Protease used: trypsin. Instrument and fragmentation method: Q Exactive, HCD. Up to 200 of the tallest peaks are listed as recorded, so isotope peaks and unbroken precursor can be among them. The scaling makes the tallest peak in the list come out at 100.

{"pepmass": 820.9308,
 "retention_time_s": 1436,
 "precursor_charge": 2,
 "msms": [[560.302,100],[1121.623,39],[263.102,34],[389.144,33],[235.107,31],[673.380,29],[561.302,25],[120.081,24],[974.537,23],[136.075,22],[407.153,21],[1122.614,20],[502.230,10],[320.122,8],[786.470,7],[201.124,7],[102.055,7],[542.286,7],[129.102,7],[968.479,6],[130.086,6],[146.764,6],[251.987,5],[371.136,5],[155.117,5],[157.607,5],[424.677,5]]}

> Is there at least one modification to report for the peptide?
No, none to report.

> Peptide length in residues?
16 residues.

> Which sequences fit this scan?
DFGSIFSTLLPGTSAK
Confidence: 0.99

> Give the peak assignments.
560.302 [y6] | 673.380 [y7] | 786.470 [y8] | 974.537 [y10] | 1121.623 [y11] | 263.102 [b2] | 320.122 [b3] | 407.153 [b4] | 968.479 [b9] | 129.102 [y1-H2O] | 130.086 [y1-NH3] | 201.124 [y2-NH3] | 542.286 [y6-H2O] | 389.144 [b4-H2O] | 502.230 [b5-H2O] | 235.107 [a2] | 120.081 [imm. F] | 561.302 [y6 iso1]